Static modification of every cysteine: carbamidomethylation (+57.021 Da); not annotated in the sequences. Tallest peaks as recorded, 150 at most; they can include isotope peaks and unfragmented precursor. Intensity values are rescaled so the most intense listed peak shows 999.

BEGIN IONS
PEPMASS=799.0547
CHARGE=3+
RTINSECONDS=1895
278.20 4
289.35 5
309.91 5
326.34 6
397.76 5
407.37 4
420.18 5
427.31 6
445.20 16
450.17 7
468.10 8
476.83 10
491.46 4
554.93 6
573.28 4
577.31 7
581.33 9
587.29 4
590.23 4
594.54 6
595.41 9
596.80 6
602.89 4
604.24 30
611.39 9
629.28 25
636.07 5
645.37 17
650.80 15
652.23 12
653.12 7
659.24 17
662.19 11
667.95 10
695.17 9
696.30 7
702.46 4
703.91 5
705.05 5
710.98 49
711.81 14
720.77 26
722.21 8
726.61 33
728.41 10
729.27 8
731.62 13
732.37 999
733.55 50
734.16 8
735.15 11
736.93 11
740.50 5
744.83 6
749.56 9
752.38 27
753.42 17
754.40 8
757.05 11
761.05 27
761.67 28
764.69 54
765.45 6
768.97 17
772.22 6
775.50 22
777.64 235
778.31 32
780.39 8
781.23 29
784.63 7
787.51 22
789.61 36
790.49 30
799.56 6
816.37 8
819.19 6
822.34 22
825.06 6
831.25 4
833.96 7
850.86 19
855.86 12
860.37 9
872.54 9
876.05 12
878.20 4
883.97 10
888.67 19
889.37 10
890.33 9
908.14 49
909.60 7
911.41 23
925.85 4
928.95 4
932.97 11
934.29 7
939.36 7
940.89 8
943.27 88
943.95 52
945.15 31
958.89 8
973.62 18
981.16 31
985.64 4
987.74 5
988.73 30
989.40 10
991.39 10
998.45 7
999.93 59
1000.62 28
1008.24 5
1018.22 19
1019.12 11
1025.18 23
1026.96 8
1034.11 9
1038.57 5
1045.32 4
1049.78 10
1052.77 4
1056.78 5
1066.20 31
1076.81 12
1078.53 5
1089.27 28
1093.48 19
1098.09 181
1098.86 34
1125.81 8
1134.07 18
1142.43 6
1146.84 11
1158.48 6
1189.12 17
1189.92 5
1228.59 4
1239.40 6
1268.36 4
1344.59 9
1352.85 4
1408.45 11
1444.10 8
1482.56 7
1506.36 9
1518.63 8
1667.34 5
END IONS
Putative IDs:
- LSPVLAM(ox)MKSDSTEHGFQLCK: 0.75
- LSPVLAMM(ox)KSDSTEHGFQLCK: 0.20
Interpreted peaks (first sequence): 732.37 y19^3, 1098.09 y19^2, 943.27 y16^2, 999.93 y17^2, 908.14 y15^2, 988.73 b18^2, 604.24 y10^2, 761.67 y20^3, 752.38 y6, 822.34 b15^2, 753.42 y6 M+1

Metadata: The analysed material came from Trichococcus patagoniensis. The proteins had been digested by trypsin. MS/MS on LTQ Orbitrap, fragmentation by CID. Low-resolution MS/MS; allow 0.5 m/z on fragment masses.